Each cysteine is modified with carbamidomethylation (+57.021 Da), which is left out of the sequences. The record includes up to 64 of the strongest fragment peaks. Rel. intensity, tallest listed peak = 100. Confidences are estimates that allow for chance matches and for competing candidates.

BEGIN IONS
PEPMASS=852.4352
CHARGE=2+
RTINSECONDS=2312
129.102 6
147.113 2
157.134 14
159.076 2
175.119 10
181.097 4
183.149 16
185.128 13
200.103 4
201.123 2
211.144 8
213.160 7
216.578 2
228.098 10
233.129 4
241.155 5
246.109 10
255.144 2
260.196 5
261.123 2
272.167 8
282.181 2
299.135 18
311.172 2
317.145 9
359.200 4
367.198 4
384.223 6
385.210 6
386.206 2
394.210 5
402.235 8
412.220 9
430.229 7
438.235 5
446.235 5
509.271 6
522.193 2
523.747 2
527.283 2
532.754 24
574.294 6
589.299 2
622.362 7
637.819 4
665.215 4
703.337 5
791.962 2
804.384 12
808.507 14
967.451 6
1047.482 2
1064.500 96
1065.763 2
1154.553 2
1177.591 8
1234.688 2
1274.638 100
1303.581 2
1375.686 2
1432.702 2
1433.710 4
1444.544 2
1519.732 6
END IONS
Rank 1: ALSGTPLPYTEQSSPR, secure, 99%
PTMs: none; Elemental formula: C74H118N20O26; Bond coverage: 13 of 15; Species: Frankia alni; Precursor neutral mass: 1702.856 Da; Residues the ladder does not order: A1-L2, S3-G4
Interpreted peaks: 157.13 a2; 159.08 internal-GT; 175.12 y1; 183.15 internal-PL-CO; 185.13 b2; 201.12 internal-LS; 211.14 internal-PL; 228.10 internal-SGT-H2O; 233.13 internal-PY-CO; 246.11 internal-SGT; 255.14 y2-NH3; 261.12 internal-PY; 311.17 b4-H2O; 359.20 y3; 402.24 a5; 412.22 b5-H2O; 430.23 b5; 446.24 y4; 509.27 b6-H2O; 523.75 y9-H2O²⁺; 527.28 b6; 532.75 y9²⁺; 574.29 y5; 589.30 y10²⁺; 622.36 b7-H2O; 637.82 y11²⁺; 703.34 y6; 804.38 y7; 967.45 y8; 1047.48 y9-NH3; 1064.50 y9; 1177.59 y10; 1274.64 y11; 1375.69 y12; 1432.70 b14; 1519.73 y14

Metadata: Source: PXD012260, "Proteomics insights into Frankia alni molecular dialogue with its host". Taxon: Frankia alni ACN14a. Experimental condition: strain: ACN14a. Digestion was done with trypsin. Instrument of acquisition: Q Exactive.